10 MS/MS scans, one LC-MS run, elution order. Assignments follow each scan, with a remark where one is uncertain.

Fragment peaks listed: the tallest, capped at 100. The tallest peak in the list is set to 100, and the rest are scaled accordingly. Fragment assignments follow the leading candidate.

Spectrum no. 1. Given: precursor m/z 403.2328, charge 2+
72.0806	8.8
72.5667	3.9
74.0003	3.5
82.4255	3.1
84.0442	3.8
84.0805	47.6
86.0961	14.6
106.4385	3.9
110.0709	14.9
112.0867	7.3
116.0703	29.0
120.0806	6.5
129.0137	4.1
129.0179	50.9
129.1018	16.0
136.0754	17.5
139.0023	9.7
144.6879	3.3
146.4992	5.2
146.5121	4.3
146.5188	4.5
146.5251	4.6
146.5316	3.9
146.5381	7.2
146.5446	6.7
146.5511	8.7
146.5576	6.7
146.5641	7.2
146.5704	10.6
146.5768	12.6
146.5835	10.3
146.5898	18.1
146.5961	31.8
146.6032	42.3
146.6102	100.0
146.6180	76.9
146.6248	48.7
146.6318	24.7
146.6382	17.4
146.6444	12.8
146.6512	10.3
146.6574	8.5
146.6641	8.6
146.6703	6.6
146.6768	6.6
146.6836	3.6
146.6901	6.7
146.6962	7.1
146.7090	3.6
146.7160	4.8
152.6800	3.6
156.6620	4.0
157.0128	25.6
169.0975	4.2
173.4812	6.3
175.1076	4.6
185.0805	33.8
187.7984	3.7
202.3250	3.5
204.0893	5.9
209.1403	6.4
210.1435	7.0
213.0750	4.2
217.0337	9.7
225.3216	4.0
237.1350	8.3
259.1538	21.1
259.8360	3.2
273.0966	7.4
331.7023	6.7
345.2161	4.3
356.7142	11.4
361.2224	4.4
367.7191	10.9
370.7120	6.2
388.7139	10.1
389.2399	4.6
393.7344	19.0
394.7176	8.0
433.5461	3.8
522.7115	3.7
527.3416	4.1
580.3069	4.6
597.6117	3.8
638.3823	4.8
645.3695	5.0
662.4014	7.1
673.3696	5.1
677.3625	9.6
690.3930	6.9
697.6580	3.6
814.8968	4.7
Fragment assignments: none made
Assignment: unknown

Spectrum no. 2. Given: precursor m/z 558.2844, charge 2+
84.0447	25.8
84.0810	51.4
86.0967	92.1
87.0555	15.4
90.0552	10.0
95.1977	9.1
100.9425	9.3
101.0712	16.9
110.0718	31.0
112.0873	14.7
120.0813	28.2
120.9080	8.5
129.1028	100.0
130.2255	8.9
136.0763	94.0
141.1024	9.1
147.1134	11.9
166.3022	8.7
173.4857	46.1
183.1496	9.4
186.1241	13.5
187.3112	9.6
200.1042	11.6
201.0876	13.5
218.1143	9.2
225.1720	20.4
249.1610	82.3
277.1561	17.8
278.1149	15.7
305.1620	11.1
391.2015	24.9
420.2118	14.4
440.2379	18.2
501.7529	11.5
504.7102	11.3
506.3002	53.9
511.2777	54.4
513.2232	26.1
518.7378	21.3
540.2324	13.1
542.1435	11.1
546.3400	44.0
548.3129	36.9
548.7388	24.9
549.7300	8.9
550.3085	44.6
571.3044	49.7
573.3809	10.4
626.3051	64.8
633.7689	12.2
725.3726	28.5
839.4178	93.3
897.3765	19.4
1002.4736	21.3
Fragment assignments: 90.0552 is y1 | 440.2379 is y4 | 511.2777 is y5 | 626.3051 is y6 | 725.3726 is y7 | 839.4178 is y8 | 420.2118 is y8^2 | 1002.4736 is y9 | 277.1561 is b2 | 391.2015 is b3 | 249.1610 is a2 | 278.1149 is YN internal | 86.0967 is immonium L/I | 87.0555 is immonium N | 110.0718 is immonium H | 112.0873 is immonium R-NH3 | 136.0763 is immonium Y
Assignment: LYNVDAGHRA (99%)
Modifications: none | Chemical formula: C48H74N16O15 | Error: +2.1 ppm | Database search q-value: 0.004 | From protein: Prohibitin 1 (PHB1, P35232) | Taxon: Homo sapiens

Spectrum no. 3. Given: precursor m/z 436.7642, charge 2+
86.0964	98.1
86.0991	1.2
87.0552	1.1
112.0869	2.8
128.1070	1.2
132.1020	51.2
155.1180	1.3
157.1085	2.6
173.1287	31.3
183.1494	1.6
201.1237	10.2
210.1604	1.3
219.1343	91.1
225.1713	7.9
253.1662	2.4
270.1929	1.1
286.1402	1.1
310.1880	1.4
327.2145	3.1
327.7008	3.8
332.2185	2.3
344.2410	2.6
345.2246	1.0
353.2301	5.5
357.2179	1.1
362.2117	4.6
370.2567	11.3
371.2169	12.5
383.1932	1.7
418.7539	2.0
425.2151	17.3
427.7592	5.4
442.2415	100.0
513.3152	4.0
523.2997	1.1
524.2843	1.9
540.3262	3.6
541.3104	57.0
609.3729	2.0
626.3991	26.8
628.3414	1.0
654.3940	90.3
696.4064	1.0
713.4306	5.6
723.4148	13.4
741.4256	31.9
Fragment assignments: 132.1020 is y1 | 219.1343 is y2 | 332.2185 is y3 | 270.1929 is b2 | 327.2145 is b3 | 442.2415 is b4 | 541.3104 is b5 | 654.3940 is b6 | 327.7008 is b6^2 | 741.4256 is b7 | 371.2169 is b7^2 | 201.1237 is y2-H2O | 253.1662 is b2-NH3 | 310.1880 is b3-NH3 | 425.2151 is b4-NH3 | 523.2997 is b5-H2O | 524.2843 is b5-NH3 | 723.4148 is b7-H2O | 362.2117 is b7-H2O^2 | 513.3152 is a5 | 626.3991 is a6 | 713.4306 is a7 | 427.7592 is parent-H2O^2 | 286.1402 is LGD internal | 86.0964 is immonium L/I | 112.0869 is immonium R-NH3
Assignment: RLGDVISI (90%)
Modifications: none | Chemical formula: C38H69N11O12 | Error: +1.3 ppm | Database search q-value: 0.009 | From protein: Transitional endoplasmic reticulum ATPase (VCP, P55072) | Taxon: Homo sapiens

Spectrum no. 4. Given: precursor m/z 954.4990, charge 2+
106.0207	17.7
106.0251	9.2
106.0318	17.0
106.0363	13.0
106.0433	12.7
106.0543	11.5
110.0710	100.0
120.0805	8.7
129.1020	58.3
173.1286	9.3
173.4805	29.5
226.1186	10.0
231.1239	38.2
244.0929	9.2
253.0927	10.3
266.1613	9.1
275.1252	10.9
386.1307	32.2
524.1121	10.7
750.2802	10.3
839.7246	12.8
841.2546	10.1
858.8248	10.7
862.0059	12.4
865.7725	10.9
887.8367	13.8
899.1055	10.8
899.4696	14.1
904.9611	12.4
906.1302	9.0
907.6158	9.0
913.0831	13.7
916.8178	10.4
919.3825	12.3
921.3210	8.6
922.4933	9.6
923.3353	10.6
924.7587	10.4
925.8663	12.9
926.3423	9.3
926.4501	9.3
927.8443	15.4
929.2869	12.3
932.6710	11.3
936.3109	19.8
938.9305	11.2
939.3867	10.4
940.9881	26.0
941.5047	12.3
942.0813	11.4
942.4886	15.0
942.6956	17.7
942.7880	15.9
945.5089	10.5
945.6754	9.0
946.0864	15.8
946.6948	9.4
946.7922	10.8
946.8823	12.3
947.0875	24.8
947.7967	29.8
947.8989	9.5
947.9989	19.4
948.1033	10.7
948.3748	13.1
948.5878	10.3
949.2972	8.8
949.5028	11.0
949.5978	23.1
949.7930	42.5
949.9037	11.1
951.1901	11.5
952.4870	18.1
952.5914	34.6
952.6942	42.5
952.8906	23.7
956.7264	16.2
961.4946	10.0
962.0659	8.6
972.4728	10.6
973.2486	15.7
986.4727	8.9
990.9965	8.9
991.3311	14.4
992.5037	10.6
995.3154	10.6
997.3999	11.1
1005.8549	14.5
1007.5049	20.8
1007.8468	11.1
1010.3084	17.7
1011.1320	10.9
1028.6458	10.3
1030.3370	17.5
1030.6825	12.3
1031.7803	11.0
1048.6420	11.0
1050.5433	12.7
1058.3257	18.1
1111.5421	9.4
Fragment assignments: none made
Assignment: no peptide assigned

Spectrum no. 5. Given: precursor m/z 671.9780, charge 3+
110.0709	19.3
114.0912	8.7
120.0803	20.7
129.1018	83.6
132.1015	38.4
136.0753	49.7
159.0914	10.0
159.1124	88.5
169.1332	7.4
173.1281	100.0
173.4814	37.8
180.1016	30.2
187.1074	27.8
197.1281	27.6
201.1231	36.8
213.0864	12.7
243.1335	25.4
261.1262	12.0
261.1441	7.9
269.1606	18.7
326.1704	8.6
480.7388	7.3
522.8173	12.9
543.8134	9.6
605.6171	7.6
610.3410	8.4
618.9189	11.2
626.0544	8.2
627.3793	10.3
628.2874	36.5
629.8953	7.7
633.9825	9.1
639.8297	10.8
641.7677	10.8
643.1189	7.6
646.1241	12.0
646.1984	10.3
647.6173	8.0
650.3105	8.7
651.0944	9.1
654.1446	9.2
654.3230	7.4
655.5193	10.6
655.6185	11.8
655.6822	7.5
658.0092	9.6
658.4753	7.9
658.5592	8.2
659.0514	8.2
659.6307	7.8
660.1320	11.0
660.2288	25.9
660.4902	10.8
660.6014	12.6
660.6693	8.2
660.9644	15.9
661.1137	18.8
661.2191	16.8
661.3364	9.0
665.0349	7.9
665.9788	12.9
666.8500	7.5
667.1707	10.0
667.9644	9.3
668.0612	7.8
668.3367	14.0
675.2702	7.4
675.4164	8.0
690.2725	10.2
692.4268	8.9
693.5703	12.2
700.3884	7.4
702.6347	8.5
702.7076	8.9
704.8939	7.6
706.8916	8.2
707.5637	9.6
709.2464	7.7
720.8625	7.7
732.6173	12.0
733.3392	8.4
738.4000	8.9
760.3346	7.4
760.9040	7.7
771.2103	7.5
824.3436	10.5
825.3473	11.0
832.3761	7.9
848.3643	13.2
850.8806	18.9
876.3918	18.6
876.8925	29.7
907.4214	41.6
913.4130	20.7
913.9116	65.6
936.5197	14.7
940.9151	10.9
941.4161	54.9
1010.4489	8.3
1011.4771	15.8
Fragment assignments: none made
Assignment: no confident match

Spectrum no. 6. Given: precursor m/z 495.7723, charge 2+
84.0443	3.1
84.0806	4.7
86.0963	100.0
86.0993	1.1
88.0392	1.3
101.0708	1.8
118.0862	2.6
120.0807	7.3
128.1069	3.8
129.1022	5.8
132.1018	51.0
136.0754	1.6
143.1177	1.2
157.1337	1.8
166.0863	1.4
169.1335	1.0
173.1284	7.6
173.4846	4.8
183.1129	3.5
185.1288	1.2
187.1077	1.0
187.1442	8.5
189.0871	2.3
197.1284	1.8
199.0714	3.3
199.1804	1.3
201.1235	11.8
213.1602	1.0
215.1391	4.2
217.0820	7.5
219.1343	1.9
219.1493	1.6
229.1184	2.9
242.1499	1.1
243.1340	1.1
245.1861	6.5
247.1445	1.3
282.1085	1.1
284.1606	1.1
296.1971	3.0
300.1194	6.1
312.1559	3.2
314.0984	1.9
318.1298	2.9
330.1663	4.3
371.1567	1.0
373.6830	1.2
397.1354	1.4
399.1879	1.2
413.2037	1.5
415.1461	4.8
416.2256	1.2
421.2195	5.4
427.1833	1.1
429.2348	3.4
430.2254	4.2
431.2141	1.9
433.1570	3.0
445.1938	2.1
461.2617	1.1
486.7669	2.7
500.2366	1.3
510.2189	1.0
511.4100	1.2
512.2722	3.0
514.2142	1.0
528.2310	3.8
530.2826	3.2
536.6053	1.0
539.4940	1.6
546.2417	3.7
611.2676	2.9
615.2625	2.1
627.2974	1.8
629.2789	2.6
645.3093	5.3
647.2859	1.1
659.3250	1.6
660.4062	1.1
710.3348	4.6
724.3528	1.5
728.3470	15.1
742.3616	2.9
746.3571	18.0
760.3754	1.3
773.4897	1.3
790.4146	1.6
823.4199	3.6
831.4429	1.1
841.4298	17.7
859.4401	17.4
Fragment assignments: 132.1018 is y1 | 245.1861 is y2 | 461.2617 is y4 | 790.4146 is y7 | 201.1235 is b2 | 429.2348 is b4 | 530.2826 is b5 | 645.3093 is b6 | 746.3571 is b7 | 859.4401 is b8 | 659.3250 is y6-H2O | 183.1129 is b2-H2O | 296.1971 is b3-H2O | 512.2722 is b5-H2O | 627.2974 is b6-H2O | 728.3470 is b7-H2O | 841.4298 is b8-H2O | 173.1284 is a2 | 831.4429 is a8 | 486.7669 is parent-H2O^2 | 187.1442 is TI-CO internal | 189.0871 is DT-CO internal | 197.1284 is TI-H2O internal | 199.0714 is DT-H2O internal | 215.1391 is TI internal | 217.0820 is DT internal | 229.1184 is ID internal | 300.1194 is TDT-H2O internal | 312.1559 is TID-H2O internal | 318.1298 is TDT internal | 330.1663 is TID internal | 431.2141 is TIDT internal | 433.1570 is DTDT internal | 445.1938 is IDTD internal | 86.0963 is immonium L/I | 88.0392 is immonium D
Assignment: VTIDTDTLL (50%); or ESISLDTLI (40%)
More than one peptide fits the precursor and some of the fragments.

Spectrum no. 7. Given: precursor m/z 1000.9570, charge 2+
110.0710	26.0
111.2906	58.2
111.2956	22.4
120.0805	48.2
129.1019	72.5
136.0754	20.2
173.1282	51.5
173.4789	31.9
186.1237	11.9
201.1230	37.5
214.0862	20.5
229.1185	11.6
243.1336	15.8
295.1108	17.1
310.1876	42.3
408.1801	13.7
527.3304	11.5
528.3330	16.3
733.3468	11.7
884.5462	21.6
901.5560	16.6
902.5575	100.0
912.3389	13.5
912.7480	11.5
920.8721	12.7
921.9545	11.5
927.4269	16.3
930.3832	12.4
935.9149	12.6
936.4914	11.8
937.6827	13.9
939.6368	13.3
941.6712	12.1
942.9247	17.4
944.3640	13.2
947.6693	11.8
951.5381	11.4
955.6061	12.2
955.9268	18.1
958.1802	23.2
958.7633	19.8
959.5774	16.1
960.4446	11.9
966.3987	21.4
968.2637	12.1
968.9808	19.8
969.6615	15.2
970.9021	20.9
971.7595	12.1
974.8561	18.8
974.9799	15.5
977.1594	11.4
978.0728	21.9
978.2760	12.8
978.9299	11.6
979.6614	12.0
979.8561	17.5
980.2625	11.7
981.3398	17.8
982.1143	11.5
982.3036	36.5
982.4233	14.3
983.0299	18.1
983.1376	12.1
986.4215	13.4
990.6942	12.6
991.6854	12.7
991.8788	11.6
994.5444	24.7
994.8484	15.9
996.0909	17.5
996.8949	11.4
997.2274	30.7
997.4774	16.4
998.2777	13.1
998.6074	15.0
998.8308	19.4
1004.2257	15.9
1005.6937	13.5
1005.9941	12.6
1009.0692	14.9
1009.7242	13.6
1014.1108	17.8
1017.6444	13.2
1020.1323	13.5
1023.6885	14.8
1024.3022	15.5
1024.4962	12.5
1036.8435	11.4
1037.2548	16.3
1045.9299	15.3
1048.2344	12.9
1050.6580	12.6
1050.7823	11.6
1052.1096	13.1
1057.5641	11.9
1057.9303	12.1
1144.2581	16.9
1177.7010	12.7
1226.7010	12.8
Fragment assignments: none made
Assignment: not identified

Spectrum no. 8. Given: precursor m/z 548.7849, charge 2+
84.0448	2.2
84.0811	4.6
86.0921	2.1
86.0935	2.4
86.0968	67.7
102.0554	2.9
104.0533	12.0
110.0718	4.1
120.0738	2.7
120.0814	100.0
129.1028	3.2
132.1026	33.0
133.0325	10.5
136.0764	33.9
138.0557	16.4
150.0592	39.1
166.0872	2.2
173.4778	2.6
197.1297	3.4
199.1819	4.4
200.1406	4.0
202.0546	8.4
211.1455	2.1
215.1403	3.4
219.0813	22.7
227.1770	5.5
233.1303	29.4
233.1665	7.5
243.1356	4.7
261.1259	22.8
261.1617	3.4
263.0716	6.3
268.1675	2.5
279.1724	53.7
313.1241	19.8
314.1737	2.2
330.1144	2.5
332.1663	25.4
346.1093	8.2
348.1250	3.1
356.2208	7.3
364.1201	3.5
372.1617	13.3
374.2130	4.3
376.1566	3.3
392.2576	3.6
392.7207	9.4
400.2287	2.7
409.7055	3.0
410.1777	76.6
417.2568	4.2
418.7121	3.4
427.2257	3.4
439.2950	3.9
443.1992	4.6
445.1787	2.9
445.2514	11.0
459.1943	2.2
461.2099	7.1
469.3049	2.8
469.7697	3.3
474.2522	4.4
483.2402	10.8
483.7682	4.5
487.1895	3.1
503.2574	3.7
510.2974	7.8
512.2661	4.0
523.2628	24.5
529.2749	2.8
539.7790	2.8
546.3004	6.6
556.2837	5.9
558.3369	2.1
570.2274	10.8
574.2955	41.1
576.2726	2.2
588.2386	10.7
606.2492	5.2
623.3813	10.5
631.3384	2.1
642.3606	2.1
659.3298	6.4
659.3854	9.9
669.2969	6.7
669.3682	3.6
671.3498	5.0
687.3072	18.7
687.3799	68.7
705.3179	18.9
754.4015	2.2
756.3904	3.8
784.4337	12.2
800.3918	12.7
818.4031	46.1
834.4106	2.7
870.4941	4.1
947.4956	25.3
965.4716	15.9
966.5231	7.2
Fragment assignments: 132.1026 is y1 | 279.1724 is y2 | 392.2576 is y3 | 243.1356 is b2 | 606.2492 is b5 | 705.3179 is b6 | 818.4031 is b7 | 965.4716 is b8 | 261.1617 is y2-H2O | 372.1617 is b3-H2O | 487.1895 is b4-H2O | 588.2386 is b5-H2O | 687.3072 is b6-H2O | 754.4015 is b7-CH4SO | 800.3918 is b7-H2O | 102.0554 is a1 | 215.1403 is a2 | 539.7790 is parent-H2O^2 | 346.1093 is M(+15.99)DT-H2O internal | 364.1201 is M(+15.99)DT internal | 376.1566 is LM(+15.99)D internal | 84.0448 is immonium E-H2O | 86.0968 is immonium L/I | 104.0533 is immonium M | 120.0814 is immonium F
Assignment: ELM(+15.99)DTVIFI (90%)
Modifications: oxidation on M3 | Chemical formula: C50H81N9O16S | Error: +2.8 ppm | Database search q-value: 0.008 | From protein: Very long chain fatty acid elongase 1 (ELOVL1, Q9BW60) | Taxon: Homo sapiens
Another precursor seems to contribute: AM(+15.99)LLEIPYM (2+), giving 150.0592 is y1 | 219.0813 is b2 | 313.1241 is y2 | 332.1663 is b3 | 410.1777 is y3 | 445.2514 is b4 | 523.2628 is y4 | 574.2955 is b5 | 687.3799 is b6 | 784.4337 is b7 | 947.4956 is b8

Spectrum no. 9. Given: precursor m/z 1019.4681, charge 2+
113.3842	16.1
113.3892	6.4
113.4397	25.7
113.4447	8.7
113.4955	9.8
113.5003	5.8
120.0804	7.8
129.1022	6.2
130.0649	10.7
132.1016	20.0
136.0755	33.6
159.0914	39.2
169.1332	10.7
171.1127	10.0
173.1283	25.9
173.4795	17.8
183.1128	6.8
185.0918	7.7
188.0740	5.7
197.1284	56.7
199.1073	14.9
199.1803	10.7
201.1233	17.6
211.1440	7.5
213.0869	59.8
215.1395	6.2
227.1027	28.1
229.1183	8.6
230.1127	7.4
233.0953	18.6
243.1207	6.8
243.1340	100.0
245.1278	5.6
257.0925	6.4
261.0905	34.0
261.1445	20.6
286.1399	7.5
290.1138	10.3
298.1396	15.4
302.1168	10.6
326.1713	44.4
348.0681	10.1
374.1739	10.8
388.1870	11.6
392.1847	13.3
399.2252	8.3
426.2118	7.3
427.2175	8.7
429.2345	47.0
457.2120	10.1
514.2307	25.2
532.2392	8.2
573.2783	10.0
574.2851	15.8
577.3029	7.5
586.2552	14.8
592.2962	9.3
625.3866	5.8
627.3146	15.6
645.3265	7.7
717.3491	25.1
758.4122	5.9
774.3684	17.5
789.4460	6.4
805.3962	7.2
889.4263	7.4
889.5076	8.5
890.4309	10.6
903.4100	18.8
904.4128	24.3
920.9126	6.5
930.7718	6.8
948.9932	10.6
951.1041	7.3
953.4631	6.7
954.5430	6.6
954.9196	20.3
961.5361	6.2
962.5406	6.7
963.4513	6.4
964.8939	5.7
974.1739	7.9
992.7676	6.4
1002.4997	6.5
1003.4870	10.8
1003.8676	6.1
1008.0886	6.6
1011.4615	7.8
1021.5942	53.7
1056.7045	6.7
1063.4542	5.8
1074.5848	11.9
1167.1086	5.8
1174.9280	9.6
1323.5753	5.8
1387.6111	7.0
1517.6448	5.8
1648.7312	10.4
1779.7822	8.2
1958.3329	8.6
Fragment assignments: none made
Assignment: none found

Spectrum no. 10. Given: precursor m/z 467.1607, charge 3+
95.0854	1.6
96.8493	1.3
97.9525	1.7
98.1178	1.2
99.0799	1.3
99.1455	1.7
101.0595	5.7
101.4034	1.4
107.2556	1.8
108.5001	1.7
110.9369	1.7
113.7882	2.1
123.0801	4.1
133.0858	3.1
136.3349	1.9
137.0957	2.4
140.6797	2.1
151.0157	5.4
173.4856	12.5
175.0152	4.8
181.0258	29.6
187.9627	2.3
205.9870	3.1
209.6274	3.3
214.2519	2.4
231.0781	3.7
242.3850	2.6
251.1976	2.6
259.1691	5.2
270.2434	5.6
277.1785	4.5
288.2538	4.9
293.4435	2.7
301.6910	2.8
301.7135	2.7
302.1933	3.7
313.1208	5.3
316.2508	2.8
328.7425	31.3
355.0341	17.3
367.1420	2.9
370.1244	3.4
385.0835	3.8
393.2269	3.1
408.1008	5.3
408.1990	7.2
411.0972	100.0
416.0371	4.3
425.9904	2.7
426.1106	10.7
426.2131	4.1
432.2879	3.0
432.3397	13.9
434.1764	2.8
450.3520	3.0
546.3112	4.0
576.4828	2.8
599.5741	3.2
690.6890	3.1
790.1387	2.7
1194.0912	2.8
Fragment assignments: none made
Assignment: unassigned

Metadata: Sample from Homo sapiens. Recorded for this sample: run type: fraction series; strain: SK-N-MC expressing HLA-A*02:01; material: cells; health: Ewing sarcoma; treatment: interferon gamma; dose: 100 IU/mL; time: 24 h; extract: HLA class I peptides (bb7.2 immunoprecipitation); fraction: 3. No digest: the peptides were measured without adding a protease. Fragmentation: HCD; instrument: Orbitrap Fusion.